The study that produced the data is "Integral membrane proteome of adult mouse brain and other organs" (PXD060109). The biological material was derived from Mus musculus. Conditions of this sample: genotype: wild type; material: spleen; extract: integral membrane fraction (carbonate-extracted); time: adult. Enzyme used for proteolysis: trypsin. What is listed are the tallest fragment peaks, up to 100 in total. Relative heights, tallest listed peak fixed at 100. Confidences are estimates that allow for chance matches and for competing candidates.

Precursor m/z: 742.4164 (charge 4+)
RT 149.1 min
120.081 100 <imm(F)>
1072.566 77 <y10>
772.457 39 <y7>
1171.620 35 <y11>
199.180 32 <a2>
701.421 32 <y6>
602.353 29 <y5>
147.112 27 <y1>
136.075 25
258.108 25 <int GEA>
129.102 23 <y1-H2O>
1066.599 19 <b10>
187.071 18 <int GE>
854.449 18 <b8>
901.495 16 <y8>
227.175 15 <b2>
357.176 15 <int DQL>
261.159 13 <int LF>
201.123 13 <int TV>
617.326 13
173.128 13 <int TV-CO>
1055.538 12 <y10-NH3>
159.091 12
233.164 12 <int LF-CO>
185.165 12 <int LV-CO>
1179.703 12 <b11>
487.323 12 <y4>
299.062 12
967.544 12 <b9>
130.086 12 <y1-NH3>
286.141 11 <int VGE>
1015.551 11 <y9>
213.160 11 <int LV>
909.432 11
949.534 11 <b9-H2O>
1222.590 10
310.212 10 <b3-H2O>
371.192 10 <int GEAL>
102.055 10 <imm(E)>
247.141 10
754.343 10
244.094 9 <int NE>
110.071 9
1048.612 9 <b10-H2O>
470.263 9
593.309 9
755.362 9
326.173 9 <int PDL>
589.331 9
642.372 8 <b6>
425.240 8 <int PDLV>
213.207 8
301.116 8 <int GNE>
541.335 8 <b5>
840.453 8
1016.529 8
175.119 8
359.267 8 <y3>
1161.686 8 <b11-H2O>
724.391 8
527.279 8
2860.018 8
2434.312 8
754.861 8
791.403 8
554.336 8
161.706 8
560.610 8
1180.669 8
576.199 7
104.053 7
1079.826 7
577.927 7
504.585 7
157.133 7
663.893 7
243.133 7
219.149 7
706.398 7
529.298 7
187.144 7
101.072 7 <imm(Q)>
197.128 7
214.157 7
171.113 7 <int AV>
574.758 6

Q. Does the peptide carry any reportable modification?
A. Modifications to report: none.

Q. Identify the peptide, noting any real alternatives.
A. LITVNTPDLVLFVGEALVGNEAVDQLVK 0.99

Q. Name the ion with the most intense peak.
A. The annotation at m/z 120.081 is imm(F), which stands for the immonium ion of phenylalanine.

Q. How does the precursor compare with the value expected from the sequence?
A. The expected m/z is 742.4167, making the error -0.4 ppm.

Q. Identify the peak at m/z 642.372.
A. m/z: 642.372 | Ion: b6 | Description: the first 6 residues (LITVNT), charge 1+